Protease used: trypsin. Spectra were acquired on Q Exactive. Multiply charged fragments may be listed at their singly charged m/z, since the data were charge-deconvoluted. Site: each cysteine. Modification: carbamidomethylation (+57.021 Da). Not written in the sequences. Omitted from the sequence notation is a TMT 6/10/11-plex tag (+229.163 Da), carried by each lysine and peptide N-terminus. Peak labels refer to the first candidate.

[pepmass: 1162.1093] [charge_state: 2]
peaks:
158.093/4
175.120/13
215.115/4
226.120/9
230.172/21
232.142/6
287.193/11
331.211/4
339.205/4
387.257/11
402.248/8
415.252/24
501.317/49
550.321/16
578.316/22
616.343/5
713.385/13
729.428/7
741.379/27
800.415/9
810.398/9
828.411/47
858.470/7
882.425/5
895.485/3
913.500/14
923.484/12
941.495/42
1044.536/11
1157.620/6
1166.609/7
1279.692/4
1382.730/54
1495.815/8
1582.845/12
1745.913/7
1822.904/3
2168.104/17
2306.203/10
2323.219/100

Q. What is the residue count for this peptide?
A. Peptide length = 19 residues.

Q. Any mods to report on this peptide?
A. None to report.

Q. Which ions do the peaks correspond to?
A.
| m/z | ion |
|---|---|
| 158.093 | y1-NH3+ |
| 175.120 | y1+ |
| 215.115 | y2-NH3+ |
| 226.120 | int. PQ |
| 230.172 | intact tag |
| 232.142 | y2+ |
| 287.193 | b1+ |
| 331.211 | y3+ |
| 339.205 | int. LPQ |
| 387.257 | a2+ |
| 402.248 | y4+ |
| 415.252 | b2+ |
| 501.317 | y5+ |
| 550.321 | a3+ |
| 578.316 | b3+ |
| 616.343 | y6+ |
| 713.385 | a4+ |
| 729.428 | y7+ |
| 741.379 | b4+ |
| 800.415 | a5+ |
| 810.398 | b5-H2O+ |
| 828.411 | b5+ |
| 858.470 | y8+ |
| 913.500 | a6+ |
| 923.484 | b6-H2O+ |
| 941.495 | b6+ |
| 1044.536 | y10+ |
| 1157.620 | y11+ |
| 1166.609 | b8+ |
| 1279.692 | b9+ |
| 1382.730 | y13+ |
| 1495.815 | y14+ |
| 1582.845 | y15+ |
| 1745.913 | y16+ |
| 1822.904 | b14+ |
| 2323.219 | prec+ |

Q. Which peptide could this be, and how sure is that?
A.
- GQYYSLPQLGEELDVAVGR [firm]

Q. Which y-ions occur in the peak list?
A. y1, y2, y3, y4, y5, y6, y7, y8, y10, y11, y13, y14, y15 and y16.

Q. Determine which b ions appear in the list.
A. b1, b2, b3, b4, b5, b6, b8, b9 and b14.

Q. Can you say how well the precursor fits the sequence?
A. By calculation the m/z is 1162.1102, which means an error of -0.8 ppm.